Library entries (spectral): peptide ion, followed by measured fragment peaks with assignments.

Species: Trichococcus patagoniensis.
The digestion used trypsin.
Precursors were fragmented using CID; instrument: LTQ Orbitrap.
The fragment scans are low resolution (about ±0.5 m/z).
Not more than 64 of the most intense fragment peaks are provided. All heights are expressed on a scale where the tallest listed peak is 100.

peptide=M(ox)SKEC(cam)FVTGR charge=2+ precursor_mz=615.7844
288.89(3)
290.07(3)
303.08(3)
333.26(8) (y3)
334.17(3)
345.15(4) (b3-H2O)
371.99(3)
384.39(3)
393.16(4)
400.08(4)
404.28(2)
416.11(3)
428.25(3)
432.32(5) (y4)
442.18(4)
443.16(4)
472.18(4)
474.00(4)
478.41(2)
483.19(5)
492.20(6) (b4)
498.94(40) (y8++)
507.63(5)
518.10(5)
533.30(4)
542.28(10) (y9++)
551.24(4)
557.45(3)
566.01(5)
569.61(7)
570.30(9)
571.06(4)
572.25(3)
575.03(21)
579.38(16) (y5)
580.33(5) (y5 isotope)
583.78(100)
584.49(33)
585.52(8)
587.53(2)
588.41(3)
593.79(5)
597.23(14)
598.29(14)
599.59(7)
605.69(13)
606.61(56) (precursor-H2O++)
607.50(21)
651.77(5)
693.81(4)
717.03(3)
739.23(17) (y6)
740.33(12)
784.40(2)
788.63(4)
850.25(2)
868.26(36) (y7)
869.34(5) (y7 isotope)
898.49(2) (b7)
922.90(3)
935.25(4)
996.28(6)
997.51(4)
1084.51(3)
Confidence: confident, 99%

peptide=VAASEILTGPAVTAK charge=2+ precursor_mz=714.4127
269.67(12)
319.06(15) (y3)
328.91(11) (b4)
431.32(12)
457.63(21)
502.14(8)
511.87(12)
528.89(8)
543.30(8) (a6)
552.38(18)
571.09(36) (b6)
578.25(14)
579.42(11)
585.32(14)
586.33(14)
595.69(24)
601.00(8)
636.84(12)
639.30(12)
641.50(9)
642.67(25)
643.31(98) (y7)
652.80(11)
656.29(15)
657.45(11)
658.74(13)
662.32(20)
666.24(12) (b7-H2O)
668.48(11)
679.75(9)
682.80(10)
683.60(47)
684.21(13) (b7)
692.59(13)
695.88(43)
696.60(14)
697.34(20)
703.04(10)
704.39(8)
705.22(80) (precursor-H2O++)
706.19(36)
736.00(9)
744.32(89) (y8)
750.98(20)
753.54(10)
767.09(100)
785.05(17)
787.32(11)
788.35(10)
823.76(9)
832.45(18)
857.35(61) (y9)
860.27(15)
884.83(22)
890.70(18)
932.19(8)
956.95(8)
970.40(16) (y10)
1067.85(16)
1109.28(58) (b12)
1113.92(9)
1149.98(9)
1186.58(10) (y12)
1210.82(22)
Confidence: confident, 99%